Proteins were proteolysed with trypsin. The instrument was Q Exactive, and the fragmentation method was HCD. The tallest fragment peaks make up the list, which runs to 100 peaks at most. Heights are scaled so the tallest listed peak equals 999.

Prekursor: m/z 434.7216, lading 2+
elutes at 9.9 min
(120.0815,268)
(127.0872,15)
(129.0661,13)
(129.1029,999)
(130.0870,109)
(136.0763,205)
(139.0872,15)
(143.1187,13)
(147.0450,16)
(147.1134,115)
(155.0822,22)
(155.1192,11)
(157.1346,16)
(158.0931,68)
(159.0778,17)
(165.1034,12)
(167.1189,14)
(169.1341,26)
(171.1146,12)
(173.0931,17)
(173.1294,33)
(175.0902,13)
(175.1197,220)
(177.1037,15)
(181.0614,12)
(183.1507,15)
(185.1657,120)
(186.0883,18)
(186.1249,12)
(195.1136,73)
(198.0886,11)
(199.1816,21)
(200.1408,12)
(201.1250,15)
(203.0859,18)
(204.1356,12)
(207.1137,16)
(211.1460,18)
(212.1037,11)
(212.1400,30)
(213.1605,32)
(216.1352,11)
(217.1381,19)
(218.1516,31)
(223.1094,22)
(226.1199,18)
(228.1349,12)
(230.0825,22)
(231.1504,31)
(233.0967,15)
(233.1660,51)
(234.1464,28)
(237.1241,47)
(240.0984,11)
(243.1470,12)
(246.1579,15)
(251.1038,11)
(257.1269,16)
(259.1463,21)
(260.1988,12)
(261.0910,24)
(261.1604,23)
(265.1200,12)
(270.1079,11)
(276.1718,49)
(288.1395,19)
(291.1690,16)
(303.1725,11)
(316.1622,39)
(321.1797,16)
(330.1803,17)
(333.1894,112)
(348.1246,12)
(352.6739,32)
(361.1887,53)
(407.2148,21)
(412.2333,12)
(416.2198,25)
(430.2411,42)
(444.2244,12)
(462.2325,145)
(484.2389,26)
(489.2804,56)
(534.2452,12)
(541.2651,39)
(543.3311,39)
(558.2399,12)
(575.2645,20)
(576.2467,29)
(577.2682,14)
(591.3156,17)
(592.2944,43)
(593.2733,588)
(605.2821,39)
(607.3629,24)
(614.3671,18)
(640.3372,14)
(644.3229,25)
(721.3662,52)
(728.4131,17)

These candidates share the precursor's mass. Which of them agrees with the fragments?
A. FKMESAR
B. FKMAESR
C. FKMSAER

Choice A (FKMESAR). Matched b and y fragment ions: 9 for A, 7 for B and 7 for C.

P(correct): 99%
Explained peaks:
- 593.2733: y5
- 120.0815: immonium F
- 175.1197: y1
- 462.2325: y4
- 333.1894: y3
- 158.0931: y1-NH3
- 361.1887: y6²⁺
- 721.3662: y6
- 276.1718: b2
- 605.2821: b5-H2O
- 316.1622: y3-NH3
- 352.6739: y6-NH3²⁺
- 576.2467: y5-NH3
- 223.1094: y4-NH3²⁺
- 259.1463: b2-NH3
- 407.2148: b3
- 575.2645: y5-H2O
- 246.1579: y2
- 348.1246: int MES
- 444.2244: y4-H2O